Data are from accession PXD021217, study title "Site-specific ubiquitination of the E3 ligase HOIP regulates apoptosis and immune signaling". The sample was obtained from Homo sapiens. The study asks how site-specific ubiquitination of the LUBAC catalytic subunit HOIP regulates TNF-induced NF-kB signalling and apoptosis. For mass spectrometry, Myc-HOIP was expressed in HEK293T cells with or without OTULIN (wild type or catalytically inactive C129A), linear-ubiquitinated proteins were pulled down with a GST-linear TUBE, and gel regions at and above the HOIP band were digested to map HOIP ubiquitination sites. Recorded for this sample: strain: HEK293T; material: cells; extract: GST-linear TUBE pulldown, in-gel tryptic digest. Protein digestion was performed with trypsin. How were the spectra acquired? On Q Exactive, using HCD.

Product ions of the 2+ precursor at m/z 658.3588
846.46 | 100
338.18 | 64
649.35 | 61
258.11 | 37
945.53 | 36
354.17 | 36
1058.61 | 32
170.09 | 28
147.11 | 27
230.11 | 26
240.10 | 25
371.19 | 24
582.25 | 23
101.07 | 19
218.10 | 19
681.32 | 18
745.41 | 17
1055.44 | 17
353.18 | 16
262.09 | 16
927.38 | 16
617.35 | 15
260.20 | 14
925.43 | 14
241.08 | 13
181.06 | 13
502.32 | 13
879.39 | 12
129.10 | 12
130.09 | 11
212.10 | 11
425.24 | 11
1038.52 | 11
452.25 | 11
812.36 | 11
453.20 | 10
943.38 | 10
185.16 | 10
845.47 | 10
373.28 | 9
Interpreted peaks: 147.11 (y(1)); 260.20 (y(2)); 373.28 (y(3)); 502.32 (y(4)); 617.35 (y(5)); 745.41 (y(6)); 846.46 (y(7)); 945.53 (y(8)); 1058.61 (y(9)); 258.11 (b(2)); 371.19 (b(3)); 129.10 (y(1)-H2O); 130.09 (y(1)-NH3); 240.10 (b(2)-H2O); 241.08 (b(2)-NH3); 353.18 (b(3)-H2O); 354.17 (b(3)-NH3); 452.25 (b(4)-H2O); 925.43 (b(8)-H2O); 101.07 (a(1)); 230.11 (a(2)); 649.35 (precursor-H2O 2+)
Candidates:
1. QELVTQN(+0.98)ELLK | confident, 98%
Modifications: deamidation on N7
Precursor mass error: -0.0 ppm
Share of listed intensity explained: 65%
Bonds covered: 9 of 10
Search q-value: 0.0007
Protein: TNFAIP3-interacting protein 1 (TNIP1, Q15025)
Position in protein: 453-463
Protein's organism: Homo sapiens
Precursor neutral mass: 1314.703 Da
Order not shown by the fragments: Q1-E2